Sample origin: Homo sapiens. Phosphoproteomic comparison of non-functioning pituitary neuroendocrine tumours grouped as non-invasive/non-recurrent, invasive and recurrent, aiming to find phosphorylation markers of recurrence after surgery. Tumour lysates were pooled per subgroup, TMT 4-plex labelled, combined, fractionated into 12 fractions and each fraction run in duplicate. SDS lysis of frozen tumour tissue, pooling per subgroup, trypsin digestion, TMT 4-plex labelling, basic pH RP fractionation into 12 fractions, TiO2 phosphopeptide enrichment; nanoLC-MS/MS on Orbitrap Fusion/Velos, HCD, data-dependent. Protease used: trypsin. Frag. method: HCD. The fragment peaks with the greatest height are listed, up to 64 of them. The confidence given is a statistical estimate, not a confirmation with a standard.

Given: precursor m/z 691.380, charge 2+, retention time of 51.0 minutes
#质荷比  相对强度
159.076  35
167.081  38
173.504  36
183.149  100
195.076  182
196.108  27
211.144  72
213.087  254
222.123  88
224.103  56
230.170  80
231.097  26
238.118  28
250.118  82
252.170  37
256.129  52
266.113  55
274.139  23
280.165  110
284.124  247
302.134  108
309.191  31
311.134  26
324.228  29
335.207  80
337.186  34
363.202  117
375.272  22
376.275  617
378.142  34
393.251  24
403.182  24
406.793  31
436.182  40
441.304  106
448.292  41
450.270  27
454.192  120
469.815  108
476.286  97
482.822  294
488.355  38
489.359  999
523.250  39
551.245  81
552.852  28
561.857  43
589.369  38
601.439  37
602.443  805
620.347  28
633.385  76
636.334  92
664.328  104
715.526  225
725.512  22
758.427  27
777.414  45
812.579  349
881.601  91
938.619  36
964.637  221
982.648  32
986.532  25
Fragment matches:
y1	376.275
y2	489.359
y3	602.443
y4	715.526
y5	812.579
y5²⁺	406.793
b2	231.097
b3	302.134
b4	403.182
y6-H3PO4	881.601
y6-H3PO4²⁺	441.304
y7-H3PO4	982.648
b2-H2O	213.087
b3-H2O	284.124
a3	274.139
internal SA	159.076
internal PI-CO	183.149
internal PI	211.144
internal PII	324.228
internal S[+79.9663]PI	378.142
tag ion	230.170
First choice: [+42.0106]-TSATS[+79.9663]PIILK[+229.1629], 0.99
Calculated monoisotopic mass: 1380.7468 Da; Bonds covered: 8 of 9; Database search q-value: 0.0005; Protein match: Catenin alpha-2 (CTNNA2, P26232); Taxon: Homo sapiens; Precursor neutral mass: 1380.745 Da